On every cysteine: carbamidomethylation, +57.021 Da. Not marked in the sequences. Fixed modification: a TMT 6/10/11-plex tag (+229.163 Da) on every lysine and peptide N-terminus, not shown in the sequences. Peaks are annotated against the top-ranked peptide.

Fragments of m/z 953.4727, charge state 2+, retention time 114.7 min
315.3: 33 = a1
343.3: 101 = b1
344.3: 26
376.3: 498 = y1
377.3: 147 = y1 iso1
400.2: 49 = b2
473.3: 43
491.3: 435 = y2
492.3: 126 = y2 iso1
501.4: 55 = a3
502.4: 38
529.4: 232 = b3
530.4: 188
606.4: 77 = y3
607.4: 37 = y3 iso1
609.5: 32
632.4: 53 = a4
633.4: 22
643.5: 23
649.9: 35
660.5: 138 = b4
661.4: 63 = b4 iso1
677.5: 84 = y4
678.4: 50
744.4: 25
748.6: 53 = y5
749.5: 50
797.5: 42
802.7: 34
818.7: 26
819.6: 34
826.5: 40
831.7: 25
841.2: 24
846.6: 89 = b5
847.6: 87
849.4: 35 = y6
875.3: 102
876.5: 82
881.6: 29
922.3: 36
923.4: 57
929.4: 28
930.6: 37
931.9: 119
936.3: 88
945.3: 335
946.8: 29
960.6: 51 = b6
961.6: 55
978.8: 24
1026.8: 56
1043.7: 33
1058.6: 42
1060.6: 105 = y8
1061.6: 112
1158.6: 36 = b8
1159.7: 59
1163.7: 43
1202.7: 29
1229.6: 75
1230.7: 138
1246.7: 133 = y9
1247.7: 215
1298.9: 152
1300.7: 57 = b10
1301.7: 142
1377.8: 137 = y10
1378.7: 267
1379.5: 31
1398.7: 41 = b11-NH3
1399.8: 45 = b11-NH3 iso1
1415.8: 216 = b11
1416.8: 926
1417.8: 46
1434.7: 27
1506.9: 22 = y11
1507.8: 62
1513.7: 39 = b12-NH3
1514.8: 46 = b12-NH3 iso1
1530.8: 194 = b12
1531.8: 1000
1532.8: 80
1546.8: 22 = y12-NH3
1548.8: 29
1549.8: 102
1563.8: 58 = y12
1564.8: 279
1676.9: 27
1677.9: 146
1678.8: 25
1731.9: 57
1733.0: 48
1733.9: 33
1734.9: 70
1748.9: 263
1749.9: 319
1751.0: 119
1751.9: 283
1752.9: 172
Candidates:
#1 LGEMWNN[-17.0265]TAADDK: 0.70
Neutral mass: 1904.931 Da

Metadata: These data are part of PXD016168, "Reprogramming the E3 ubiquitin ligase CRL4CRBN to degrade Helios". The sample was obtained from Homo sapiens. Experimental condition: run type: fraction series; strain: Jurkat; material: cells; health: T-cell acute lymphoblastic leukemia cell line; time: 4 hours; tmt channels: vehicle (DMSO) x3, ALV1 1 µM, ALV2 1 µM; fraction: 18. Cleaved with trypsin. Note that the data were acquired on Orbitrap Fusion Lumos with CID fragmentation. Fragments were measured at unit resolution, so match them within 0.5 m/z.